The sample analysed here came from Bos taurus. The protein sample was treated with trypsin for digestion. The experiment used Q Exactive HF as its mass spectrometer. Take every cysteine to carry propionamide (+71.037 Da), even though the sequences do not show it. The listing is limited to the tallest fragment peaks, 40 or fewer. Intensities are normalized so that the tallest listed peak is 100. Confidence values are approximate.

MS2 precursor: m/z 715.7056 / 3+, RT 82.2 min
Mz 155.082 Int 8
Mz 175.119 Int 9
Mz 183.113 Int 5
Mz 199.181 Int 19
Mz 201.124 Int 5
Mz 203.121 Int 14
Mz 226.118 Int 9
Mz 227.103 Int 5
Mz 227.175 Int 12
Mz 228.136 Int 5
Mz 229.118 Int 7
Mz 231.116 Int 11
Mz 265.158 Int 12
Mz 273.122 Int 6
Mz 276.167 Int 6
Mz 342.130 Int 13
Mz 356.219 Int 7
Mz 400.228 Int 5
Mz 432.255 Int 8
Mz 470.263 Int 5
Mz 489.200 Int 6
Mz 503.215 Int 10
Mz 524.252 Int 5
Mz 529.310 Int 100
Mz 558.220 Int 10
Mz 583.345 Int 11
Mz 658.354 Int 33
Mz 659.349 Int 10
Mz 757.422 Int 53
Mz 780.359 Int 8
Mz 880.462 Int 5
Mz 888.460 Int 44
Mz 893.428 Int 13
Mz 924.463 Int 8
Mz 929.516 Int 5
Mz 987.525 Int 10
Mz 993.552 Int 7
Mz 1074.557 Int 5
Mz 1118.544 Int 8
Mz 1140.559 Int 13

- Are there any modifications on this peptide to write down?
  No, nothing to report.

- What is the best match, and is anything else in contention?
    ILELNPEDFSVMVEPGVTR: 90%

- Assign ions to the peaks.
  175.12: y1, 276.17: y2, 432.26: y4, 529.31: y5, 265.16: y5^2+, 658.35: y6, 757.42: y7, 888.46: y8, 987.53: y9, 1074.56: y10, 227.18: b2, 356.22: b3, 583.35: b5, 924.46: b8, 1140.56: b10-H2O, 199.18: a2, 155.08: int. PG, 183.11: int. VT-H2O, 201.12: int. VT, 203.12: int. VM-CO, 227.10: int. PE, 228.14: int. LN, 229.12: int. VE, 231.12: int. VM, 342.13: int. PED, 470.26: int. LELN, 489.20: int. PEDF

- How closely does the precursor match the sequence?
  Against the calculated m/z of 715.7014, the error is +5.9 ppm.